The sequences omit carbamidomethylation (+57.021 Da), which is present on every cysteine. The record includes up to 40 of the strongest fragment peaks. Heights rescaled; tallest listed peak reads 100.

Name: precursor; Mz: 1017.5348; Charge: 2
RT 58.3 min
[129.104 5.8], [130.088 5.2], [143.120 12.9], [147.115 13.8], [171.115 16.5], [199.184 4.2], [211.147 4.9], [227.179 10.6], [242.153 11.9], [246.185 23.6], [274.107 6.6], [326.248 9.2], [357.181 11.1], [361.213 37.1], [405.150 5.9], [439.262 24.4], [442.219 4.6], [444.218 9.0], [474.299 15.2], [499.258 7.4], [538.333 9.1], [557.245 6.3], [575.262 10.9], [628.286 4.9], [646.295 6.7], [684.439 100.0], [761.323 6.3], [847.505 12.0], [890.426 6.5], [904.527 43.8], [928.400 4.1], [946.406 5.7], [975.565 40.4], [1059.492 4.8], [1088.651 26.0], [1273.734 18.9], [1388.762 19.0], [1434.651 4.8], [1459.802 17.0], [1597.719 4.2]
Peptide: GLADSMAN(deam)GQLAGYPLIDVK [confident]
Mods: deamidation on N8
Chemical formula: C89H144N22O30S
Precursor error: +20.2 ppm
Protein: Elongation factor G (fusA, A0A1D2JVD7)
Observed mass: 2033.055 Da
Annotation: y6 (684.439), y8 (904.527), y9 (975.565), y3 (361.213), y10 (1088.651), internal PLID (439.262), y2 (246.185), y13 (1388.762), y12 (1273.734), y14 (1459.802), b2 (171.115), y4 (474.299), y1 (147.115), a2 (143.120), y7 (847.505), b3 (242.153), b4 (357.181), b6 (575.262), internal LI (227.179), internal PLIDV (538.333), b5 (444.218), b7 (646.295), internal ADS (274.107), b8 (761.323), b6-H2O (557.245), internal ADSM (405.150), y1-H2O (129.104), b10 (946.406), y1-NH3 (130.088), b7-H2O (628.286), internal PL (211.147), b11 (1059.492), internal LI-CO (199.184), b10-H2O (928.400)

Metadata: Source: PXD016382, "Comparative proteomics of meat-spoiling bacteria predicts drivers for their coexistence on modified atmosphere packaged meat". Conditions of this sample: material: bacterial cells; medium: meat simulation medium; time: exponential growth phase. The proteins had been digested by trypsin. The fragmentation method was HCD, and the measurements were made on Q Exactive HF-X.